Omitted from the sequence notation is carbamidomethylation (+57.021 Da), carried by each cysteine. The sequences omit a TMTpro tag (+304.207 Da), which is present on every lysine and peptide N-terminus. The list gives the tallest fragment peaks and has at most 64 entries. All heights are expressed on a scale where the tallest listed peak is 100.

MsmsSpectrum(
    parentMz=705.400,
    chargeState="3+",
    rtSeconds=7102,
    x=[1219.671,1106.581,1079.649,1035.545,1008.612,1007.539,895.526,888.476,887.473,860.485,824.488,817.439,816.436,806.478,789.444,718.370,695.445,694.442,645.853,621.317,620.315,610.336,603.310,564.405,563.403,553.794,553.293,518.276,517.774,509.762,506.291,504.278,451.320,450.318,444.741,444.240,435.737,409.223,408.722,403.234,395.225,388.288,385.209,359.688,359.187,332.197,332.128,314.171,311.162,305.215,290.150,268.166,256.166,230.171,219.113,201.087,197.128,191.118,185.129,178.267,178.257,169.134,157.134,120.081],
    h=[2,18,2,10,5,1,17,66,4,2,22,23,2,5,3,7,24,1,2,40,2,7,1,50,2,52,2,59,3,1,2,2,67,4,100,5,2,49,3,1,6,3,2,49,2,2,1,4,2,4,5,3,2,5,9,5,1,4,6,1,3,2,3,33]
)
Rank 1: SNDPVAFALAEMLK
Chance of being right: 0.99
Molecular formula: C83[13C]14H158N18[15N]4O27S | Calculated mass: 2113.1739 Da | Matched intensity: 55% | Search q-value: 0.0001 | Species: Mus musculus
Ion assignments: y1 = 451.320 | y2 = 564.405 | y3 = 695.445 | y4 = 824.488 | y5 = 895.526 | y6 = 1008.612 | y7 = 1079.649 | b2 = 506.291 | b3 = 621.317 | b4 = 718.370 | b5 = 817.439 | b6 = 888.476 | b7 = 1035.545 | b8 = 1106.581 | b9 = 1219.671 | y4-H2O = 806.478 | b3-H2O = 603.310 | a5 = 789.444 | a6 = 860.485 | int. AL-CO = 157.134 | int. PV-CO = 169.134 | int. AL = 185.129 | int. AF-CO = 191.118 | int. PV = 197.128 | int. AE = 201.087 | int. AF = 219.113 | int. ALA = 256.166 | int. PVA = 268.166 | int. AFA = 290.150 | int. LAE = 314.171 | int. AEM = 332.128 | int. FAL = 332.197 | int. ALAE = 385.209 | int. AFAL = 403.234 | imm(F) = 120.081 | cleaved tag = 305.215

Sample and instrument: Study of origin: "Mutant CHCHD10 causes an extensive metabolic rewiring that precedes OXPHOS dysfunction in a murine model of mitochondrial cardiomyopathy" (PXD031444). This one is from Mus musculus. The sample: material: heart. Proteins were digested with trypsin. Setup: Orbitrap Fusion Lumos, HCD.